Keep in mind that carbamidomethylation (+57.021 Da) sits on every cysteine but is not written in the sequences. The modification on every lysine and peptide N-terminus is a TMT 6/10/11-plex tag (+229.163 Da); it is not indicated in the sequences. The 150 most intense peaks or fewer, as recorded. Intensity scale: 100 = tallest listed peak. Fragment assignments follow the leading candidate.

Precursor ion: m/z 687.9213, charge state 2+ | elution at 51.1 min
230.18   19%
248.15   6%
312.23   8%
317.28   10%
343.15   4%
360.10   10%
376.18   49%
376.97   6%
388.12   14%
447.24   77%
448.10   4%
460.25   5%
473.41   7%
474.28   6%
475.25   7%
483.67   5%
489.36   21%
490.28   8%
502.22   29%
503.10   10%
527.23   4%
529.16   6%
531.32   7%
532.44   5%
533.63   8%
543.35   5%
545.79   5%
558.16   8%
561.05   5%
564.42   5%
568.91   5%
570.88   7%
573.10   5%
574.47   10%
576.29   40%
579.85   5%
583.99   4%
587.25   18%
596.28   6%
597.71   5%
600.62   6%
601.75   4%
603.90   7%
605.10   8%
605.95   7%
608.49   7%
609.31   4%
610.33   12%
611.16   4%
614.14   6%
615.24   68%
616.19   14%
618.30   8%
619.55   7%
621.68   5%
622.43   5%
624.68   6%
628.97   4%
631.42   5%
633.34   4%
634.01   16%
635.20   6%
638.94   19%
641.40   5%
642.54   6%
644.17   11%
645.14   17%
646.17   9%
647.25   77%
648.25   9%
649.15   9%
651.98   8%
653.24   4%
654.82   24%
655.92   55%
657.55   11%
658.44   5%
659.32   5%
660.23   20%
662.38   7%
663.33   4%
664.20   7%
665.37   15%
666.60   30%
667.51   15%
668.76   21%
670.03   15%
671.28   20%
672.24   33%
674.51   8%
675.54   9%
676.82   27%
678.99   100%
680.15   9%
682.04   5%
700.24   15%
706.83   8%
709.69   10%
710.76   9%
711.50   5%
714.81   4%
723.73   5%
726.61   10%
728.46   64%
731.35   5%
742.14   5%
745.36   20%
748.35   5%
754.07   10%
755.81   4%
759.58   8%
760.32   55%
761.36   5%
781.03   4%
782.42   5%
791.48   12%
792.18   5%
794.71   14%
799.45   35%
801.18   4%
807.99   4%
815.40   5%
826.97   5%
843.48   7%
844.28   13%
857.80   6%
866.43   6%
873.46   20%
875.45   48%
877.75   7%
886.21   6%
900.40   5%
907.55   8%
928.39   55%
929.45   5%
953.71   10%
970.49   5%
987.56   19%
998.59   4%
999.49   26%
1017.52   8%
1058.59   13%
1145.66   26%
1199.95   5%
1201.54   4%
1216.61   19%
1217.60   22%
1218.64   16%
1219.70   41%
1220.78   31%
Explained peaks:
  376.18 y1 +K
  447.24 y2 +A
  576.29 y3 +E
  647.25 y4 +A
  760.32 y5 +L
  873.46 y6 +L
  987.56 y7 +N
  1058.59 y8 +A
  317.28 b1 +S
  388.12 b2 +A
  502.22 b3 +N
  615.24 b4 +L
  728.46 b5 +L
  799.45 b6 +A
  928.39 b7 +E
  999.49 b8 +A
  970.49 y7-NH3
  782.42 b6-NH3
  360.10 a2
  678.99 prec-H2O²⁺
  448.10 y2 13C
  503.10 b3 13C
  616.19 b4 13C
  648.25 y4 13C
  761.36 y5 13C
  929.45 b7 13C
Peptide: SANLLAEAK [0.99]
PTMs: only the fixed ones; Molecular formula: C55[13C]8H109N13[15N]2O18; Calculated monoisotopic mass: 1373.8284 Da; Precursor mass error: -0.3 ppm; Share of listed intensity explained: 39%; Bonds covered: 8 of 8; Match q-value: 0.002; Termini: one end was not made by the enzyme; Residues the ladder does not order: none

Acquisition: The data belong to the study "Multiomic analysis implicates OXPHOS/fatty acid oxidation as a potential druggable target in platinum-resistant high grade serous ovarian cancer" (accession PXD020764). Biological source: Homo sapiens. Paired high grade serous ovarian cancer cell lines taken from three patients before and after acquiring platinum resistance were treated with carboplatin (8 and 24 hours) or vehicle, in biological triplicate, and profiled by multiomics to find pathways linked to resistance. These runs are the acetylome of the cell lines, multiplexed as six TMT-10plex groups, each with a pooled bridge channel. Sample details: material: cells; health: high grade serous ovarian cancer; extract: acetyl-lysine peptide enrichment (acetylome); multiplexed conditions: cell line pairs (platinum-sensitive and resistant), carboplatin 8 h, 24 h or vehicle, plus bridge channel. Cleavage enzyme: trypsin. Spectra were recorded on Orbitrap Fusion using CID fragmentation. Fragment masses are of low resolution, good to about 0.5 m/z.